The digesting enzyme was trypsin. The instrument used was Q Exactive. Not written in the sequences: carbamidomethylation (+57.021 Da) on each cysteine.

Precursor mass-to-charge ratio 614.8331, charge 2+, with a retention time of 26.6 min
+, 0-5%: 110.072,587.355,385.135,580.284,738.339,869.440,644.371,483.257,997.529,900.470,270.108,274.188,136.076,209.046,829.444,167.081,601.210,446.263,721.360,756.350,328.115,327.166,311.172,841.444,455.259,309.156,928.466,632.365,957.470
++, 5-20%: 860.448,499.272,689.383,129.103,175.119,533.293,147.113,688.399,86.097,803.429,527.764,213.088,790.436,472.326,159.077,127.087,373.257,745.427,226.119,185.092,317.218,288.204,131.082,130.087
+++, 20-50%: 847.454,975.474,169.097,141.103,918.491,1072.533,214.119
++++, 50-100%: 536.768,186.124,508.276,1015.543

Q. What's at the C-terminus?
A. K (lysine).

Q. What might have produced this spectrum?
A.
1. NVPAGTGVSEGIK	99%

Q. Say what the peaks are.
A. 86.097 -> immonium L/I, 129.103 -> y1-H2O, 130.087 -> y1-NH3, 131.082 -> internal-GT-CO, 141.103 -> internal-PA-CO, 147.113 -> y1, 159.077 -> internal-GT, 169.097 -> internal-PA, 186.124 -> a2, 214.119 -> b2, 226.119 -> internal-PAG, 311.172 -> b3, 317.218 -> y3, 327.166 -> internal-PAGT, 446.263 -> y4, 483.257 -> internal-PAGTGV, 499.272 -> y11-H2O²⁺, 508.276 -> y11²⁺, 533.293 -> y5, 632.365 -> y6, 689.383 -> y7, 790.436 -> y8, 829.444 -> y9-H2O, 847.454 -> y9, 918.491 -> y10, 997.529 -> y11-H2O, 1015.543 -> y11

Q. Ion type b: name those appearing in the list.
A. b2 and b3.

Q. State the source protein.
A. Holliday junction branch migration complex subunit RuvA (ruvA, A0A095F3L6, Burkholderia cepacia), residues 172 to 184; number of other genes with the same peptide: 1.